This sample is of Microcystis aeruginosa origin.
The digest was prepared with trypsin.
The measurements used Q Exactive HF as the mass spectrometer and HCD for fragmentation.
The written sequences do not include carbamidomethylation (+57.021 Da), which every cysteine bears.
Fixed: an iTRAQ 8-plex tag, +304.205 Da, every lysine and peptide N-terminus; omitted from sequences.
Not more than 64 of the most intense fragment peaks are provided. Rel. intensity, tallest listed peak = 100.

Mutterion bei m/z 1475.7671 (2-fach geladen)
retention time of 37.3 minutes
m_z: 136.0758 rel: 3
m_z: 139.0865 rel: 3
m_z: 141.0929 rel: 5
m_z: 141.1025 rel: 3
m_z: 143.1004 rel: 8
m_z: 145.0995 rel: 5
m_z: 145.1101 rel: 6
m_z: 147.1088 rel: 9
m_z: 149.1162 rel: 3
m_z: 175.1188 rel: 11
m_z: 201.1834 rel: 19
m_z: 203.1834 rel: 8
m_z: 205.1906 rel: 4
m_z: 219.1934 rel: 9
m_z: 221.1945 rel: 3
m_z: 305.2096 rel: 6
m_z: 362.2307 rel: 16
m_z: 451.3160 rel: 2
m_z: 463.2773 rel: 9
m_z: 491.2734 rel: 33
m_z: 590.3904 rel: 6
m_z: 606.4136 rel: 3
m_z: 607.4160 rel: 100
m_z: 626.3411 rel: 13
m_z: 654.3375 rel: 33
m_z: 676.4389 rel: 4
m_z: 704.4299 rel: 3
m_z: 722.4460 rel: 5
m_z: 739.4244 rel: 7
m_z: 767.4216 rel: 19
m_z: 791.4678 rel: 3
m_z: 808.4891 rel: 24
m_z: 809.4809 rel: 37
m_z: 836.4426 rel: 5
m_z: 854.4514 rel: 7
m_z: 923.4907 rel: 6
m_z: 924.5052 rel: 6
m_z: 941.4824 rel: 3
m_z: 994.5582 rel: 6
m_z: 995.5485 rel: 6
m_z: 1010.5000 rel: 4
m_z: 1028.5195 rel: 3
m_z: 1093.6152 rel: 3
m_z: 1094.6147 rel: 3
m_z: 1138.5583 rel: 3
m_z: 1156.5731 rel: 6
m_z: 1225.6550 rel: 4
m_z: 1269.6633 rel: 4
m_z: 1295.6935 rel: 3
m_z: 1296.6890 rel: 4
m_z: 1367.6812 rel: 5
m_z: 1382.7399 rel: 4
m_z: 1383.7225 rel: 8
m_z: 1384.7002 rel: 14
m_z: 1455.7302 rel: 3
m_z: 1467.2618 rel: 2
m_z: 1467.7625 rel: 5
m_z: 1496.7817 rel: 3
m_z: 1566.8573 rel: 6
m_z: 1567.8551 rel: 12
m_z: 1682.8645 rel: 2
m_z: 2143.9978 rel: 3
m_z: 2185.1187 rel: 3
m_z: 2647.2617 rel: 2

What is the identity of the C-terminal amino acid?
Arginine (R).

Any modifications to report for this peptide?
No modifications to list.

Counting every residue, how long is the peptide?
The peptide is 22 residues long.

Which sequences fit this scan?
GEYLSSSQLDALSAMVADSNKR [99%]

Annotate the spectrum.
175.12 y1, 607.42 y2, 808.49 y4, 994.56 y6, 1093.62 y7, 1295.69 y9, 1382.74 y10, 1566.86 y12, 362.23 b1, 491.27 b2, 654.34 b3, 767.42 b4, 854.45 b5, 941.48 b6, 1028.52 b7, 1156.57 b8, 1269.66 b9, 1384.70 b10, 1455.73 b11, 590.39 y2-NH3, 704.43 y3-NH3, 791.47 y4-NH3, 836.44 b5-H2O, 923.49 b6-H2O, 1010.50 b7-H2O, 1138.56 b8-H2O, 1367.68 b10-NH3, 463.28 a2, 626.34 a3, 739.42 a4, 1467.26 precursor-NH3^2+, 136.08 Imm-Y, 305.21 intact tag, 1094.61 y7 isotope, 1296.69 y9 isotope, 1467.76 precursor-NH3^2+ isotope

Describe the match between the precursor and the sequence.
Against the calculated m/z of 1475.7736, the error is -4.4 ppm.